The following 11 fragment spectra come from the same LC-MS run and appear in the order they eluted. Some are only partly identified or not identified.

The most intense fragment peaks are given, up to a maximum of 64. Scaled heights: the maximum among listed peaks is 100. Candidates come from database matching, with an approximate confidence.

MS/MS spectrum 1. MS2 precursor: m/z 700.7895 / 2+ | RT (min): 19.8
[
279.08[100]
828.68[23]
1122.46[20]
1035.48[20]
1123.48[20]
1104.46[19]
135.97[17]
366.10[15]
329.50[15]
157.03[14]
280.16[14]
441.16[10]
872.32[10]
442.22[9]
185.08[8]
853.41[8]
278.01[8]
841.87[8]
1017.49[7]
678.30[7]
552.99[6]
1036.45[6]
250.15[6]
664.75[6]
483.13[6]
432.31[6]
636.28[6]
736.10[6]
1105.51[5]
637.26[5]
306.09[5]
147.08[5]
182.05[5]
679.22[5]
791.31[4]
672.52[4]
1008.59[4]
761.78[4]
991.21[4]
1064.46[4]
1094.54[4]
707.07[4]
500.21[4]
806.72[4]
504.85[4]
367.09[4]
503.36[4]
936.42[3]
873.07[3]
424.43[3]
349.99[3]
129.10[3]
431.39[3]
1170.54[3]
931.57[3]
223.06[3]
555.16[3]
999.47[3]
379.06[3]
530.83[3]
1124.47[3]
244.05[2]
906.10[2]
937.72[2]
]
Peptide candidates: not identified

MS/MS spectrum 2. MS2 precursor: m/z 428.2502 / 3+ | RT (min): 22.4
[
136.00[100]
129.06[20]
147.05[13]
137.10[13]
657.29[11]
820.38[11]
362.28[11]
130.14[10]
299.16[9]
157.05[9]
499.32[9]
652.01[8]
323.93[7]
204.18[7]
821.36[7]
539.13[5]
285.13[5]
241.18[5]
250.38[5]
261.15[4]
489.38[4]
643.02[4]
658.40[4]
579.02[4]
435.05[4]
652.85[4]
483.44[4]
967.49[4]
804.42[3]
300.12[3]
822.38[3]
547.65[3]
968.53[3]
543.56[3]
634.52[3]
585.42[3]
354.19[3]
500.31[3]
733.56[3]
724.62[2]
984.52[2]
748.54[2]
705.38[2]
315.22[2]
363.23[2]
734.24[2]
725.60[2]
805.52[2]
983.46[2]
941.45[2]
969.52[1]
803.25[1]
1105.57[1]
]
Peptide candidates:
1. AALGSVEPALGGLK (prob. 30%)
2. AVEDKNIGPLVK (prob. 5%)
3. something else (prob. 65%)
Another sequence also explains some of the peaks.
Assignments (first sequence): 147.05 y1 | 157.05 b4^2+ | 499.32 b6 | 129.06 y1-18 | 299.16 y3-18 | 354.19 b8-18^2+ | 500.31 b6 13C

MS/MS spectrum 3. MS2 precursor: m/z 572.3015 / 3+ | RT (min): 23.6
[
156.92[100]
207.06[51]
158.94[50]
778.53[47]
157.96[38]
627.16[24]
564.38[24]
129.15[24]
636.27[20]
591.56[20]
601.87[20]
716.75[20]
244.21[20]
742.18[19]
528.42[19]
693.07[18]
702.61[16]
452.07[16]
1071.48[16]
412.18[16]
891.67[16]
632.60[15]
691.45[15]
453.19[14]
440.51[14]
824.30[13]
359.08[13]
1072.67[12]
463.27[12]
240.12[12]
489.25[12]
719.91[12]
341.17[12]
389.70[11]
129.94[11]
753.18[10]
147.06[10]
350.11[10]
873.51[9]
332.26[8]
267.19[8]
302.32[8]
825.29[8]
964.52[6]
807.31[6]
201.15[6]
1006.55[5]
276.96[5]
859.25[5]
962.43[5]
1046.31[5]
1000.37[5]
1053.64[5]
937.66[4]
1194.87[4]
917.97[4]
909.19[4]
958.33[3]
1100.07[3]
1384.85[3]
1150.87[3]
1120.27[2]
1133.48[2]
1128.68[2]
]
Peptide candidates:
1. HEQGLSTALSVEKTSK (prob. 90%)
Assignments: 147.06 y1 | 463.27 y4 | 691.45 y6 | 778.53 y7 | 389.70 y7^2+ | 891.67 y8 | 962.43 y9 | 1150.87 y11 | 632.60 y12^2+ | 267.19 b2 | 452.07 b4 | 753.18 b7 | 824.30 b8 | 937.66 b9 | 627.16 b12^2+ | 129.15 y1-18 | 1006.55 b10-18 | 825.29 b8 13C

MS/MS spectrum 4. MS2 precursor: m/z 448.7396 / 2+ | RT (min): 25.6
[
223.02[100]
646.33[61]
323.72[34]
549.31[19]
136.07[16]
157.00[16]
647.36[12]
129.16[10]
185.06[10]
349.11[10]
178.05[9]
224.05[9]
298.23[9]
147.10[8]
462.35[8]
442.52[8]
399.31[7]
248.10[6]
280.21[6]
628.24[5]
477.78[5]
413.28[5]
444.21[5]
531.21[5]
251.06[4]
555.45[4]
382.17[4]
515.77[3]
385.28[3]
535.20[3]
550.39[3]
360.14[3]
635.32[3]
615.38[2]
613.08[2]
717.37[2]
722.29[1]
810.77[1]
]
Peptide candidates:
1. SYPSLTTK (prob. 95%)
Assignments: 147.10 y1 | 248.10 y2 | 349.11 y3 | 462.35 y4 | 549.31 y5 | 646.33 y6 | 323.72 y6^2+ | 251.06 b2 | 129.16 y1-18 | 444.21 y4-18 | 628.24 y6-18 | 223.02 a2 | 722.29 a7 | 136.07 imm. Y | 550.39 y5 13C | 647.36 y6 13C

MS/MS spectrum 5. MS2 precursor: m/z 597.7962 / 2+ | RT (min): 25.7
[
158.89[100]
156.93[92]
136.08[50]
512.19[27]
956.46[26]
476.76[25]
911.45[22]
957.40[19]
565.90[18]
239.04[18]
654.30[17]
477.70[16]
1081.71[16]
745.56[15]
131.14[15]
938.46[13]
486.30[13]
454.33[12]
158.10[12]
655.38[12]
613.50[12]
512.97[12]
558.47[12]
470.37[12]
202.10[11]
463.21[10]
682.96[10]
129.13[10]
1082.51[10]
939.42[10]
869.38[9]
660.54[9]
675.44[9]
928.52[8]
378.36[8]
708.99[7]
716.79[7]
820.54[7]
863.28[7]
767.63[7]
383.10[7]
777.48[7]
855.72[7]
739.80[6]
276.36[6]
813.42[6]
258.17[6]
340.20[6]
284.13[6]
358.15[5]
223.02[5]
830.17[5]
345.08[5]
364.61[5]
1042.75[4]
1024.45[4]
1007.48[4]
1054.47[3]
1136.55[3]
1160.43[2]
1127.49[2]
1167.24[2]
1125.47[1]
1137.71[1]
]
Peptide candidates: unassigned

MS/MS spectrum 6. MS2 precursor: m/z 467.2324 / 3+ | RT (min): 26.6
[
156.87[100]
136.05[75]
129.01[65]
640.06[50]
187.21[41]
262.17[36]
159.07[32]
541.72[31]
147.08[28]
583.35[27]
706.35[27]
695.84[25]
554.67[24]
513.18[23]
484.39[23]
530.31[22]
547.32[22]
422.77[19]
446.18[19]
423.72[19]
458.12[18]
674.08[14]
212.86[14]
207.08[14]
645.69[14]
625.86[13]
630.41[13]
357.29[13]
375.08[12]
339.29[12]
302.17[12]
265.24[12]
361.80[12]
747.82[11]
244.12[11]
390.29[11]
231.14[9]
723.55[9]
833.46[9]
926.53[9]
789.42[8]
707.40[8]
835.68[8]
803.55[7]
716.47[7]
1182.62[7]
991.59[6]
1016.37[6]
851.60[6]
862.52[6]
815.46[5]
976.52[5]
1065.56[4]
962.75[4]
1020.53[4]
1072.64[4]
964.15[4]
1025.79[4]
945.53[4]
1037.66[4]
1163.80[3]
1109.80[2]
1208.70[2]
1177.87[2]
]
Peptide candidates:
1. YERQEFTAIDK (prob. 95%)
Assignments: 147.08 y1 | 262.17 y2 | 446.18 y4 | 547.32 y5 | 554.67 y9^2+ | 706.35 b5 | 513.18 b8^2+ | 129.01 y1-18 | 244.12 y2-18 | 357.29 y3-18 | 530.31 y5-17 | 265.24 y5-18^2+ or a2 | 136.05 imm. Y | 707.40 b5 13C

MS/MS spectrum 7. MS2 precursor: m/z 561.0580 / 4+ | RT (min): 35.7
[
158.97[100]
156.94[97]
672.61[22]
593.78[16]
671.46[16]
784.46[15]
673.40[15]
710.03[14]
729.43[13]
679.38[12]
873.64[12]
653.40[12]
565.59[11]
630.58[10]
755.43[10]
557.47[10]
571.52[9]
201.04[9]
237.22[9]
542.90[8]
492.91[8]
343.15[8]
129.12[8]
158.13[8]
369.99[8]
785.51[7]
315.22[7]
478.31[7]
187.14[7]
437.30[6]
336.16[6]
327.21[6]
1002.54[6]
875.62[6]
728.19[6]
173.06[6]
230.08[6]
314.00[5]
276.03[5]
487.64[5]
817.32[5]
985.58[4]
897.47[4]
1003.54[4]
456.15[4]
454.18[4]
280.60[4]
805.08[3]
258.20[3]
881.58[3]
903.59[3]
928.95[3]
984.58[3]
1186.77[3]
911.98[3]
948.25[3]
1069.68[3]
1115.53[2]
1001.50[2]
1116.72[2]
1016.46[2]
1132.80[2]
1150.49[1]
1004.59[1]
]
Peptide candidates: none found

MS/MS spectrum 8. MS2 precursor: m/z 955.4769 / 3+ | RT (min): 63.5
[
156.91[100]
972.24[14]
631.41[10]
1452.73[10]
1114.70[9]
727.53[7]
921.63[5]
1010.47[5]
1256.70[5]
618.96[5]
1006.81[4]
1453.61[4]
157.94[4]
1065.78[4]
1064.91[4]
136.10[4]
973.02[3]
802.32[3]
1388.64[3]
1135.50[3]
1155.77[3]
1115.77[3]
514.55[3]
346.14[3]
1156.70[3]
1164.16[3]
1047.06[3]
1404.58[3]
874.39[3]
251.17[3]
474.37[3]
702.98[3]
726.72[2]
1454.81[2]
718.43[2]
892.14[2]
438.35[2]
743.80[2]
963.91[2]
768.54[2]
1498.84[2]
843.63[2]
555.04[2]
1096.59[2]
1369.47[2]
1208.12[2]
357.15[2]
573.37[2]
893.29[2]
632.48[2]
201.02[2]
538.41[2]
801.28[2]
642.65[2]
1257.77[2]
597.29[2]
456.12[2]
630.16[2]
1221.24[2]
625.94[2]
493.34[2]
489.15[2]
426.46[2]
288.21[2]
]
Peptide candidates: unknown

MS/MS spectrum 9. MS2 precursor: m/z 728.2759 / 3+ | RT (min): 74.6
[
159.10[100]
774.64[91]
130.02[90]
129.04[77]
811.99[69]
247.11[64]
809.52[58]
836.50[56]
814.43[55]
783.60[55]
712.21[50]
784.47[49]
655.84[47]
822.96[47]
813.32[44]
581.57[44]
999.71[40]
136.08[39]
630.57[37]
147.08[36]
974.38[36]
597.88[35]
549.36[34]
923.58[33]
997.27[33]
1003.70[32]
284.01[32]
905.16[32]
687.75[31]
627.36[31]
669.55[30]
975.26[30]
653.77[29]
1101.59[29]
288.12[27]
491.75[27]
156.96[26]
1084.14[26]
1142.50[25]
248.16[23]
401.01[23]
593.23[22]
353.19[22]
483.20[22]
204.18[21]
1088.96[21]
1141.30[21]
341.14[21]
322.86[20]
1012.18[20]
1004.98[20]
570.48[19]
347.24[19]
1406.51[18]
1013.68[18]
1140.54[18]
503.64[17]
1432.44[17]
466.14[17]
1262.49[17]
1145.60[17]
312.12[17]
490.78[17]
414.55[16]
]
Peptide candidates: unidentified

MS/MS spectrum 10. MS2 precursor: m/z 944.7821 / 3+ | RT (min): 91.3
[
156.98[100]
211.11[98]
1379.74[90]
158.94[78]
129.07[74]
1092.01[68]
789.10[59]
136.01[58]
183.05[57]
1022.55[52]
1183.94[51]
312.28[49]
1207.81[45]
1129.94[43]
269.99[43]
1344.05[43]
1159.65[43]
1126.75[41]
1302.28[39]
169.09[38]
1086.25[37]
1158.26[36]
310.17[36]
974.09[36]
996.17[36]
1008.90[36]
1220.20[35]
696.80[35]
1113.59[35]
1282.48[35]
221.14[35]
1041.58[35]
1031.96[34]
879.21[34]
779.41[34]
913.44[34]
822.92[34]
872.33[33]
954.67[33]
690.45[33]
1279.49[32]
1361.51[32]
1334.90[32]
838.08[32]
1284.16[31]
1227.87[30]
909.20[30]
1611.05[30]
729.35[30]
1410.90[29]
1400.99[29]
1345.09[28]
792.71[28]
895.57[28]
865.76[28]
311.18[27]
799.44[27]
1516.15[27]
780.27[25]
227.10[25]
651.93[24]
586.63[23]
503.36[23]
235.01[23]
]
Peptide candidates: not identified

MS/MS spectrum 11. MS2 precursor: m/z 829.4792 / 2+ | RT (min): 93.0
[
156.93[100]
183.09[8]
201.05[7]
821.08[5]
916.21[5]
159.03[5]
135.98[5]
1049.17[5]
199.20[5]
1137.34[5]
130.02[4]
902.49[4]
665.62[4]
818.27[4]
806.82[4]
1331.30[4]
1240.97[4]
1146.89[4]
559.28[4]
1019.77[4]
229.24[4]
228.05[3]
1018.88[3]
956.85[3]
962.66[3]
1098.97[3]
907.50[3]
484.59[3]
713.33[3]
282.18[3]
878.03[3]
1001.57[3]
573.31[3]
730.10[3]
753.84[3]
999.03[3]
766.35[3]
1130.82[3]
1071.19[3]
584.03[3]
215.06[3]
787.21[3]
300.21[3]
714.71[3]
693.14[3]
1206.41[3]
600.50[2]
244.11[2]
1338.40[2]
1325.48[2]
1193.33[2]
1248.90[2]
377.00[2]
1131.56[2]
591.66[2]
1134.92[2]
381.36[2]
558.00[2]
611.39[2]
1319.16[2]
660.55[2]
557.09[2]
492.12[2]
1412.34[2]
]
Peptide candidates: unknown

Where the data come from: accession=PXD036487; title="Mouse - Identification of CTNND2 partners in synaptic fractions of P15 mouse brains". Sample origin: Mus musculus. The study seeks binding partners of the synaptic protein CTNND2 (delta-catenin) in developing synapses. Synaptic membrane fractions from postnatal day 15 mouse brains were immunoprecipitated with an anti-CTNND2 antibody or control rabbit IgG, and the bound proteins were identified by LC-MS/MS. The sample: strain: Swiss; material: brain synaptic membrane fraction; time: postnatal day 15. The digest was prepared with trypsin. Instrument: Orbitrap Fusion; fragmentation: HCD. Expect fragment mass errors of up to 0.5 m/z.